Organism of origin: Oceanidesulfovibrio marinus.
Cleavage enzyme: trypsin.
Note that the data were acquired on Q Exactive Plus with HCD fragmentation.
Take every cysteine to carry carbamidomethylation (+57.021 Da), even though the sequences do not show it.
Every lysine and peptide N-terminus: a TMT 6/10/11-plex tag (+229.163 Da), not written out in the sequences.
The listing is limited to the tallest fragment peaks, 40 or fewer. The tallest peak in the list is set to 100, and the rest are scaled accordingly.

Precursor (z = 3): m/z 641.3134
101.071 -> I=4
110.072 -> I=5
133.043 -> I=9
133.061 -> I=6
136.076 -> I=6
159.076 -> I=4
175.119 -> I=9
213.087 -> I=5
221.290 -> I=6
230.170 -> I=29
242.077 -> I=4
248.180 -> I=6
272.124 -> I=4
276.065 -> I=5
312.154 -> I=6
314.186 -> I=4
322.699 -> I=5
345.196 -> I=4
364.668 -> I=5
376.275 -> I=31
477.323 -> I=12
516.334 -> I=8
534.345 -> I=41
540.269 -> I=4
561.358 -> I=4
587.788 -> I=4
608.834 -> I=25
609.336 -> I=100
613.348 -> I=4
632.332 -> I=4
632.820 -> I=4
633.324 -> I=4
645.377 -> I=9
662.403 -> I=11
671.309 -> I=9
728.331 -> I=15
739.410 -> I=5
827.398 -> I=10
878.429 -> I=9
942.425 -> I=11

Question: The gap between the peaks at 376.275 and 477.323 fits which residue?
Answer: The spacing of 101.048 matches threonine (T), whose residue mass is 101.048.

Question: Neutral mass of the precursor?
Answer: (m/z − 1.00728) × 3 = 1920.918 Da.

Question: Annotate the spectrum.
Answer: 101.071 (immonium Q); 133.043 (immonium C(cam)); 136.076 (immonium Y); 230.170 (intact tag); 272.124 (int(GVD)); 322.699 (y4-18(2+)); 376.275 (y1); 477.323 (y2); 516.334 (y3-18); 534.345 (y3); 540.269 (b2); 645.377 (y4-17); 662.403 (y4); 671.309 (b3); 728.331 (b4); 827.398 (b5); 878.429 (b6-64); 942.425 (b6)

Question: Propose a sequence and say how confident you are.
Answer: M(ox)YMGVDCGTQGTK
Estimated confidence: 95%